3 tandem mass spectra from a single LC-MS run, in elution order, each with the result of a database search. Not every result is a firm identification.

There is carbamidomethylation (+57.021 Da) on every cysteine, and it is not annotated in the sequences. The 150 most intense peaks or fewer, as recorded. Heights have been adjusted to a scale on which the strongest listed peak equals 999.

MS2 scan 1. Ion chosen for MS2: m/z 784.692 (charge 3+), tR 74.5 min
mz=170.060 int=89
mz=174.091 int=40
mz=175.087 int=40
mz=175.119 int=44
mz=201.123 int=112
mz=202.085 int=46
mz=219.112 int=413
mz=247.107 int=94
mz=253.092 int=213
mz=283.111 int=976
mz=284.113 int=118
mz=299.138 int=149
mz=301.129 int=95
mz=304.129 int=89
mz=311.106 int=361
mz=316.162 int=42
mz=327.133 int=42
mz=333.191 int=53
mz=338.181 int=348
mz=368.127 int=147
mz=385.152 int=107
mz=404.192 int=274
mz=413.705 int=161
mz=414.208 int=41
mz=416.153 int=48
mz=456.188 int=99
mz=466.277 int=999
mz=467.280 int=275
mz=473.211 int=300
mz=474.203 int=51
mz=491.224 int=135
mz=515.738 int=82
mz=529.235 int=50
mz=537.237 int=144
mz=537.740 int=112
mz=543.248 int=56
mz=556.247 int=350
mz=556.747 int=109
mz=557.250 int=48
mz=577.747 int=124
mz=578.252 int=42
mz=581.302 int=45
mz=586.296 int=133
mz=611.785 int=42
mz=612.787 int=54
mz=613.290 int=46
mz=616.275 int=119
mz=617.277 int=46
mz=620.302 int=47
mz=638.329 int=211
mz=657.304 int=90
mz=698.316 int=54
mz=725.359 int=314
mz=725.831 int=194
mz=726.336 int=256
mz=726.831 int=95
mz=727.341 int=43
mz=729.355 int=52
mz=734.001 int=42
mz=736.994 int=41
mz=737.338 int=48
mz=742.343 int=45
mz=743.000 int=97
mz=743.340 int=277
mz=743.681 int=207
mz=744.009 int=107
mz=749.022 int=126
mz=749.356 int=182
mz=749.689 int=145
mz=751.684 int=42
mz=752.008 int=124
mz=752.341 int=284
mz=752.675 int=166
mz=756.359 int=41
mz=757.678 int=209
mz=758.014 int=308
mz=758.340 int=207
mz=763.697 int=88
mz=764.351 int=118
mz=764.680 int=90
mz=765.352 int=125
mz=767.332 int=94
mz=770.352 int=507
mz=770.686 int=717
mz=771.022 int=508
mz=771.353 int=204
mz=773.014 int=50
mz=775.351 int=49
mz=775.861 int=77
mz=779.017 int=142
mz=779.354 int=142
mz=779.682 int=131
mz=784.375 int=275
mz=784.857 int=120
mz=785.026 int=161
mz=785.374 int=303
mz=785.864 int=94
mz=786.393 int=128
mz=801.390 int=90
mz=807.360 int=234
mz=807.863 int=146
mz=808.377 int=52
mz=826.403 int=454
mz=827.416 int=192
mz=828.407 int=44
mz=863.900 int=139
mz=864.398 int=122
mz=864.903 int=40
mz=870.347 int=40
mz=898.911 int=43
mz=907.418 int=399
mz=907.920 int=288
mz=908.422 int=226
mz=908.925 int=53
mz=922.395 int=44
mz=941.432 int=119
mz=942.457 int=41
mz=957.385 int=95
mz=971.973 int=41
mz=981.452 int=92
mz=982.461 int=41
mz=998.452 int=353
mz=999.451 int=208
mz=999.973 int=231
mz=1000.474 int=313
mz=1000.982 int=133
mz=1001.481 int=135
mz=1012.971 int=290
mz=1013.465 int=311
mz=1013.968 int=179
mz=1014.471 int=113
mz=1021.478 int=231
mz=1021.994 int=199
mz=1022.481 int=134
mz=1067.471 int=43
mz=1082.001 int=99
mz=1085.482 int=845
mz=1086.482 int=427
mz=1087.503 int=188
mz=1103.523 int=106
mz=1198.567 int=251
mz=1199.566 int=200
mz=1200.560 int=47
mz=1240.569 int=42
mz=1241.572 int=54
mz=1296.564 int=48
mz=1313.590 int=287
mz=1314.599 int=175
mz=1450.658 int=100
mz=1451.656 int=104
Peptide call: (+43.01)-M(+15.99)YGKSLYHDISGDTSGDYRK (uncertain); M(+15.99)YGK(+43.01)SLYHDISGDTSGDYRK (uncertain)
Protein: Annexin A11 (ANXA11, P50995) | Species: Homo sapiens
Peak assignments (first sequence):
ion	m/z
y3	466.277
y4	581.302
y5	638.329
y6	725.359
y7	826.403
y7++	413.705
y8	941.432
y9	998.452
y10	1085.482
y10++	543.248
y11	1198.567
y12	1313.590
y12++	657.304
y13	1450.658
y13++	725.831
y14++	807.360
y15++	863.900
y16++	907.418
y18++	999.973
b9++	577.747
y10-H2O	1067.471
y12-NH3	1296.564
y16-NH3++	898.911
p-NH3+++	779.017
YHD internal	416.153
LYHD internal	529.235
y7++ isotope	414.208
y3 isotope	467.280
b9++ isotope	578.252
y13++ isotope	726.336
p-NH3+++ isotope	779.354
p-NH3+++ 2nd isotope	779.682
y14++ isotope	807.863
y15++ isotope	864.398
y15++ 2nd isotope	864.903
y16++ isotope	907.920
y16++ 2nd isotope	908.422
y16++ 3rd isotope	908.925
y9 isotope	999.451
y18++ isotope	1000.474
y18++ 2nd isotope	1000.982
y18++ 3rd isotope	1001.481
y10 isotope	1086.482
y11 isotope	1199.566
y11 2nd isotope	1200.560
y12 isotope	1314.599
y13 isotope	1451.656

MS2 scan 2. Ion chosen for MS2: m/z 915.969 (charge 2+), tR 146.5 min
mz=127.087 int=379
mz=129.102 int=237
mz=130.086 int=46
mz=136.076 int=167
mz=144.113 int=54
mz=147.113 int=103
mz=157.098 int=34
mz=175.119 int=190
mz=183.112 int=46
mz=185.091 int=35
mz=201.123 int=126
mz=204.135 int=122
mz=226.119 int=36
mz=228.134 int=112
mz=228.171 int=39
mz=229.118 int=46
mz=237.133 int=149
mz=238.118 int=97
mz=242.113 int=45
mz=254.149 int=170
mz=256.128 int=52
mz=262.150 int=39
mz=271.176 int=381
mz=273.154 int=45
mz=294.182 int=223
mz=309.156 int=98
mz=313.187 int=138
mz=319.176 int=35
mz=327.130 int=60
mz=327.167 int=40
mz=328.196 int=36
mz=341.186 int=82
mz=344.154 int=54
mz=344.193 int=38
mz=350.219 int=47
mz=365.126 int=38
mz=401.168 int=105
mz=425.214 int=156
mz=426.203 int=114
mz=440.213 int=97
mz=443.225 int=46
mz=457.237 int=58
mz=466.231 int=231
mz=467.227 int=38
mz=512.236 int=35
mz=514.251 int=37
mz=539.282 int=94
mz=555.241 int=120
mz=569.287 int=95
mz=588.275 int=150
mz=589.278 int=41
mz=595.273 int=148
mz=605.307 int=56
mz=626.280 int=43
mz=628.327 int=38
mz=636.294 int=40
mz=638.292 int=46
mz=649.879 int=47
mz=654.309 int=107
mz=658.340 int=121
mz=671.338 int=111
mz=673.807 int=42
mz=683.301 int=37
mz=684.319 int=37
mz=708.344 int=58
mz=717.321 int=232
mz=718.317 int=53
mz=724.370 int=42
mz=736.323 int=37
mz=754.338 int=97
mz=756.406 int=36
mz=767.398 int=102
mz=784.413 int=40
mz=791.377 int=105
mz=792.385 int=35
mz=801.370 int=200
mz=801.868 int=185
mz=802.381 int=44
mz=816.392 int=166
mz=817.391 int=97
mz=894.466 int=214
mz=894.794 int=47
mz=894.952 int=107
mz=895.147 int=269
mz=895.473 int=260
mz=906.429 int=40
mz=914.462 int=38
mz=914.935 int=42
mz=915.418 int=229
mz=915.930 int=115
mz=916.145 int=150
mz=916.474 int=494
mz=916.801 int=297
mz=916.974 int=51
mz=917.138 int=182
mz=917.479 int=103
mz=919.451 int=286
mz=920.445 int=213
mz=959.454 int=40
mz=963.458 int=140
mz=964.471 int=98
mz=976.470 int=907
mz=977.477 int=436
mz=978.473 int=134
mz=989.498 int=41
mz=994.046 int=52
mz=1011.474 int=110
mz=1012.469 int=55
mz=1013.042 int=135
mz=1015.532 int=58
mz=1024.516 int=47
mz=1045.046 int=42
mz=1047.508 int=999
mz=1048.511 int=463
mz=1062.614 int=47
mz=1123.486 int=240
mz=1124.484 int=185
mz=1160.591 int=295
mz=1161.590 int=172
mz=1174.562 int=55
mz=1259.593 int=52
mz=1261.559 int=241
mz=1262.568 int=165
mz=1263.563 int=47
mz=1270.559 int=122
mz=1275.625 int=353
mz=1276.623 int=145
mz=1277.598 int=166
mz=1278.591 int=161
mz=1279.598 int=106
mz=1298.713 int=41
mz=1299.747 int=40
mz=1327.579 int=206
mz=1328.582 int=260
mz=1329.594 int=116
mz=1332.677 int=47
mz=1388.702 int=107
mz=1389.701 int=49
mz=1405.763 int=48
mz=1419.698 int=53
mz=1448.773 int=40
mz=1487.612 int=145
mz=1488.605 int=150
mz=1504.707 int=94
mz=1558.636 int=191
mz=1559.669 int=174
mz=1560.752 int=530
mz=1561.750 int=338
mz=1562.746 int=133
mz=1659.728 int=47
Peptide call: (+43.01)-VKGDLDIAGPNLEGDFK (favoured); VK(+43.01)GDLDIAGPNLEGDFK (outside chance)
Protein: Neuroblast differentiation-associated protein AHNAK (AHNAK, Q09666) | Species: Homo sapiens
Peak assignments (first sequence):
ion	m/z
y1	147.113
y2	294.182
y4	466.231
y5	595.273
y8	919.451
y9	976.470
y10	1047.508
y11	1160.591
y12	1275.625
y13	1388.702
y15	1560.752
b2	271.176
b3	328.196
b4	443.225
b6	671.338
b7	784.413
y1-H2O	129.102
y1-NH3	130.086
y9-NH3	959.454
b2-NH3	254.149
b4-H2O	425.214
b4-NH3	426.203
b5-NH3	539.282
b6-NH3	654.309
b7-NH3	767.398
b9-H2O	894.466
DL-CO internal	201.123
AGP internal	226.119
NL internal	228.134
DL internal	229.118
GDLD internal	401.168
PNLEGD internal	626.280
y9 isotope	977.477
y9 2nd isotope	978.473
y10 isotope	1048.511
y11 isotope	1161.590
y12 isotope	1276.623
y13 isotope	1389.701
y15 isotope	1561.750
y15 2nd isotope	1562.746

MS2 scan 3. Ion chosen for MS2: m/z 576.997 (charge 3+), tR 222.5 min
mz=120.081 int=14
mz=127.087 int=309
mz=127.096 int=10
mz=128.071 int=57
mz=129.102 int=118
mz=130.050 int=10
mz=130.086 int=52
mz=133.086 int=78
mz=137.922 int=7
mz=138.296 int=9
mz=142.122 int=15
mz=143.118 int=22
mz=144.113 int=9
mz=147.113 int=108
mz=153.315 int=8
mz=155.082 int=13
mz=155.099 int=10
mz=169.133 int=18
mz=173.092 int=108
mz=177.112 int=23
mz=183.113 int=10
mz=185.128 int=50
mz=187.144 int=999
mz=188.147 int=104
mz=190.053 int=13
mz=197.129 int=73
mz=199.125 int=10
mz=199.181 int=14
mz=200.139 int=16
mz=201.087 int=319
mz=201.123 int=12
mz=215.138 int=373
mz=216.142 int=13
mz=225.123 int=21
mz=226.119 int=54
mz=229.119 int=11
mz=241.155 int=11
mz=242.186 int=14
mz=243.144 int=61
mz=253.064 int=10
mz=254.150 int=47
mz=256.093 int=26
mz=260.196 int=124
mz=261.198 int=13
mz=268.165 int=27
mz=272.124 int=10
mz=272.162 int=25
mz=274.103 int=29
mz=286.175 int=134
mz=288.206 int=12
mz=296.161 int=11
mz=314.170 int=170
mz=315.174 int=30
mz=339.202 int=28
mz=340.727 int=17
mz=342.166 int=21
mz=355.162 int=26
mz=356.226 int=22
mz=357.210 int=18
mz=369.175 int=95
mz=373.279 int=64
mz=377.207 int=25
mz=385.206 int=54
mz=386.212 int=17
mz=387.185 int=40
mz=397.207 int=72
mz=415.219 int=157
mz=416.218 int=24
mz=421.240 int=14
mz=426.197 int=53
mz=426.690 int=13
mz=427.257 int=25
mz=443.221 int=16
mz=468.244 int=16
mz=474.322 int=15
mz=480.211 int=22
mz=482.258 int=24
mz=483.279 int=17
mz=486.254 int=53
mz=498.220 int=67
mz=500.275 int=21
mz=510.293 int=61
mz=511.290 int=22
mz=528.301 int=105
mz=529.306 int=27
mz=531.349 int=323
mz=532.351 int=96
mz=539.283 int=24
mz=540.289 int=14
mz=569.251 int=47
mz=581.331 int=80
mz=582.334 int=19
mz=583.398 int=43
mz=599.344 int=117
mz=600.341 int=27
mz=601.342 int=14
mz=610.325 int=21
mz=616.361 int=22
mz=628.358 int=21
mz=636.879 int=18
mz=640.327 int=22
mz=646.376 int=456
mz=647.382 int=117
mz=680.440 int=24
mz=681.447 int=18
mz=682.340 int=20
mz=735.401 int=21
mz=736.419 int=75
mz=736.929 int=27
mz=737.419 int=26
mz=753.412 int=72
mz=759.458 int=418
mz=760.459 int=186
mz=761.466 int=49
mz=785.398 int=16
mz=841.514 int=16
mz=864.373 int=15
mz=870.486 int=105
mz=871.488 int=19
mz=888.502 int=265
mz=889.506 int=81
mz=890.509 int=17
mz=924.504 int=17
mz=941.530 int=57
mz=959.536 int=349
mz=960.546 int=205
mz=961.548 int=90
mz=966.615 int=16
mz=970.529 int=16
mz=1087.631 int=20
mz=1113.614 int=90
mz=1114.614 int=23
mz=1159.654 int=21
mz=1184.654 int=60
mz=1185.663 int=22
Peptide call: TLAEIAK(+43.01)AELDGTILK (secure)
Modified residues: carbamylation on K7 | Formula: C76H133N19O26 | Share of listed intensity explained: 78% | Protein: Paraspeckle component 1 (PSPC1, Q8WXF1) | Species: Homo sapiens
Peak assignments:
ion	m/z
y1	147.113
y2	260.196
y3	373.279
y3++	187.144
y5	531.349
y6	646.376
y7	759.458
y8	888.502
y9	959.536
b2	215.138
b3	286.175
b4	415.219
b5	528.301
b6	599.344
b8++	421.240
b14++	735.401
y1-H2O	129.102
y1-NH3	130.086
y2-H2O	242.186
y8-H2O	870.486
y9-H2O	941.530
y10-NH3	1113.614
y11-NH3	1184.654
b2-H2O	197.129
b3-H2O	268.165
b4-H2O	397.207
b5-H2O	510.293
b6-H2O	581.331
b7-NH3	753.412
b7-NH3++	377.207
AE-CO internal	173.092
LA internal	185.128
AE internal	201.087
LD-CO internal	201.123
LD internal	229.119
AK(+43.01) internal	243.144
GTI-H2O internal	254.150
DGT-H2O internal	256.093
GTI internal	272.162
DGT internal	274.103
LAE-H2O internal	296.161
LAE internal	314.170
IAK(+43.01) internal	356.226
AEIA internal	385.206
LDGT internal	387.185
LAEI internal	427.257
AK(+43.01)AE internal	443.221
b2 isotope	216.142
y2 isotope	261.198
LAE internal isotope	315.174
AEIA internal isotope	386.212
b4 isotope	416.218
b5 isotope	529.306
y5 isotope	532.351
b6-H2O isotope	582.334
b6 isotope	600.341
b6 2nd isotope	601.342
y6 isotope	647.382
y7 isotope	760.459
y7 2nd isotope	761.466
y8-H2O isotope	871.488
y8 isotope	889.506
y8 2nd isotope	890.509
y9 isotope	960.546
y9 2nd isotope	961.548
y10-NH3 isotope	1114.614
y11-NH3 isotope	1185.663

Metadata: Material from Homo sapiens was analysed. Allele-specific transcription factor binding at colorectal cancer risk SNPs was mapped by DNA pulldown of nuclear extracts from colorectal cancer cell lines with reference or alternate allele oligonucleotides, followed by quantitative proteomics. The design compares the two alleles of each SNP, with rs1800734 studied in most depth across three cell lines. The peptides come from proteins digested with trypsin. Peptides were fragmented with HCD.